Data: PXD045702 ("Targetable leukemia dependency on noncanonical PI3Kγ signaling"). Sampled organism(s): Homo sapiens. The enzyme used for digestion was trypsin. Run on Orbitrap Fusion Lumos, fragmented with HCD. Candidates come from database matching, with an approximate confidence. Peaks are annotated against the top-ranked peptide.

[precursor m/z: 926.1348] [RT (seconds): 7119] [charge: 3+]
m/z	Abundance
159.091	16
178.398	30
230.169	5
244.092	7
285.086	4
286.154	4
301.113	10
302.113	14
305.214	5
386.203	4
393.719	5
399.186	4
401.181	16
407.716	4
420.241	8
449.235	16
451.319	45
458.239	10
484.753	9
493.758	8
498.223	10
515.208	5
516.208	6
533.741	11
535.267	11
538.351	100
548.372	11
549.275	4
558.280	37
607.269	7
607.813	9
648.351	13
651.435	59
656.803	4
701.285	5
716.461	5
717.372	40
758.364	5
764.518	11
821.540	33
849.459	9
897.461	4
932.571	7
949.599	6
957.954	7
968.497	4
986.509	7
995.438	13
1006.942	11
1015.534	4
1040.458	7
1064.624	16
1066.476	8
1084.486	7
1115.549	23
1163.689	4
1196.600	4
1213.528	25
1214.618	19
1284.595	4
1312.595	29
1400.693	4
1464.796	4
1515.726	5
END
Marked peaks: imm. W at 159.091, int(DQ) at 244.092, int(VW) at 286.154, int(DQG) at 301.113, int(WD) at 302.113, tag ion at 305.214, int(PTAE) at 399.186, int(VWD) at 401.181, b(1) at 420.241, y(1) at 451.319, int(WDVD) at 516.208, b(2) at 535.267, y(2) at 538.351, b(3) at 648.351, y(3) at 651.435, b(4)-H3PO4 at 717.372, y(4) at 764.518, y(5) at 821.540, y(6)-NH3 at 932.571, y(6) at 949.599, b(7)-H3PO4 at 986.509, b(6)-H2O at 995.438, y(7) at 1064.624, b(7)-H2O at 1066.476, b(7) at 1084.486, b(8)-H3PO4 at 1115.549, y(8) at 1163.689, b(8) at 1213.528, b(9)-H3PO4 at 1214.618, a(9) at 1284.595, b(9) at 1312.595, b(10)-H3PO4 at 1400.693, y(10) at 1464.796, b(11)-H3PO4 at 1515.726
Proposed peptide: [TMTpro]-DDLS[Phospho]PTAEVWDVDQGLISK[TMTpro], 0.99
PTMs: a TMTpro tag on the N-terminus, phosphorylation on S4 and a TMTpro tag on K19
Chemical formula: C107[13C]14H193N24[15N]4O43P
Mass error: -1.4 ppm
Backbone bonds with an ion: 14 of 18
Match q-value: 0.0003
Stretches of unproven order: S4-A7, W10-D11